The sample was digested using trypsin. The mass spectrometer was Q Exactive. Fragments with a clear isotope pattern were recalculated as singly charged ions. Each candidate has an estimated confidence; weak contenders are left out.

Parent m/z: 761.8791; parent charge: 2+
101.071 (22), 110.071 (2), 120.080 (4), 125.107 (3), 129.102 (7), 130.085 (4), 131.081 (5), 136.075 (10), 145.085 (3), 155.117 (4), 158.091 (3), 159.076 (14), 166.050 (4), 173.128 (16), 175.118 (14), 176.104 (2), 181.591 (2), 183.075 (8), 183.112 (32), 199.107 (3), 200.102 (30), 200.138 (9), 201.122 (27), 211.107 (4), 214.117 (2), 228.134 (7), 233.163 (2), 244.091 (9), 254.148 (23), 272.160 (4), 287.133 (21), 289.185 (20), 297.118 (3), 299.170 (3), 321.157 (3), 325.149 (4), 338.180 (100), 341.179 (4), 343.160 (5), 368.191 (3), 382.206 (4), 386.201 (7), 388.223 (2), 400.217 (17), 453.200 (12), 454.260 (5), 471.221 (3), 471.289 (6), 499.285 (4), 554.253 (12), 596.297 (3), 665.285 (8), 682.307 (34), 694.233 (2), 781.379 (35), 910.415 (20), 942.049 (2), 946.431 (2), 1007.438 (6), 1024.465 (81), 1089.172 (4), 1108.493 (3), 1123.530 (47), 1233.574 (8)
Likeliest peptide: LSAQVNEVQTDYR
ID confidence: confident
Precursor mass error: +0.9 ppm | Explained intensity: 85% | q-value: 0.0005
Annotated peaks:
175.118 → y1
338.180 → y2
554.253 → y4
682.307 → y5
781.379 → y6
910.415 → y7
1024.465 → y8
1123.530 → y9
201.122 → b2
272.160 → b3
400.217 → b4
499.285 → b5
158.091 → y1-NH3
321.157 → y2-NH3
665.285 → y5-NH3
1007.438 → y8-NH3
1233.574 → y10-H2O
183.112 → b2-H2O
254.148 → b3-H2O
382.206 → b4-H2O
596.297 → b6-NH3
173.128 → a2
471.289 → a5
131.081 → int(SA-CO)
159.076 → int(SA)
200.102 → int(AQ)
200.138 → int(QV-CO)
214.117 → int(VN)
228.134 → int(QV)
244.091 → int(NE)
287.133 → int(SAQ)
299.170 → int(AQV)
325.149 → int(VNE-H2O)
343.160 → int(VNE)
386.201 → int(SAQV)
101.071 → Imm-Q
136.075 → Imm-Y